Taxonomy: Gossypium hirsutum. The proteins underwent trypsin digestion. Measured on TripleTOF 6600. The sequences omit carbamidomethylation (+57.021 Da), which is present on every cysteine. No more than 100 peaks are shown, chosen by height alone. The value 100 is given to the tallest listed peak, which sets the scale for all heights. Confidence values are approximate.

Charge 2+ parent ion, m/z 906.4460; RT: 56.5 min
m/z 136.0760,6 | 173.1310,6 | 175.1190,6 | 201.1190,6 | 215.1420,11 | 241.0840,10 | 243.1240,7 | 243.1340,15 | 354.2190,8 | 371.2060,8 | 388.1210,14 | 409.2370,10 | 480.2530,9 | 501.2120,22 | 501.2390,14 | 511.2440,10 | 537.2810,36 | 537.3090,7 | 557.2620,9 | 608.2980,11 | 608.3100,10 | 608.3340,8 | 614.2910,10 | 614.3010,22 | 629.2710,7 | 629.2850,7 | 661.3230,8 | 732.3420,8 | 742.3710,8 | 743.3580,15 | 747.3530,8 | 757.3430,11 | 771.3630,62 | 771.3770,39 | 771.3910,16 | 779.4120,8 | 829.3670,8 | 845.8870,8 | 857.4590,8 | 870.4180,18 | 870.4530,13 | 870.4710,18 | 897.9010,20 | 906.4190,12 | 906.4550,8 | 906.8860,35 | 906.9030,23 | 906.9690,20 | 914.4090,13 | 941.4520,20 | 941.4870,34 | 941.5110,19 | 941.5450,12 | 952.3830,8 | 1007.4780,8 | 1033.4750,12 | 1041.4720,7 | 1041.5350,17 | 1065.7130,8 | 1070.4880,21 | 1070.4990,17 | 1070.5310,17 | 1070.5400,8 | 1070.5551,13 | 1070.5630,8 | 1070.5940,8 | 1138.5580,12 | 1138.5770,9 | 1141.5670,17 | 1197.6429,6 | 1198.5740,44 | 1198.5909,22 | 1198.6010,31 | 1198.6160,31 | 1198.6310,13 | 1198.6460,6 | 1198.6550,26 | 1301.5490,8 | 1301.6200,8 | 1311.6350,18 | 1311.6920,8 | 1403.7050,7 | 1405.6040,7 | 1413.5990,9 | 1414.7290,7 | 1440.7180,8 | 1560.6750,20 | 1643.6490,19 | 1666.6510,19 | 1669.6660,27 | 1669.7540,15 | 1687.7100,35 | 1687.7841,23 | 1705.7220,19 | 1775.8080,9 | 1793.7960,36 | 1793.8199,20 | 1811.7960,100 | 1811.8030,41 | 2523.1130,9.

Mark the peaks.
175.1190 y1 +R, 480.2530 y4 +ASF, 537.2810 y5 +G, 608.3100 y6 +A, 771.3770 y7 +Y, 870.4530 y8 +V, 941.4870 y9 +A, 1070.5310 y10 +E, 1141.5670 y11 +A, 1198.5909 y12 +G, 1311.6920 y13 +L, 1440.7180 y14 +E, 243.1340 b2 +IE, 501.2120 b4 +EE, 614.3010 b5 +L, 742.3710 b7 +GA, 215.1420 a2, 136.0760 immonium Y

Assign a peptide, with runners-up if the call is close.
IEEELGAEAVYAGASFR [almost certain]

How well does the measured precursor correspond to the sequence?
Theory gives m/z 906.4441; the error is then +2.0 ppm.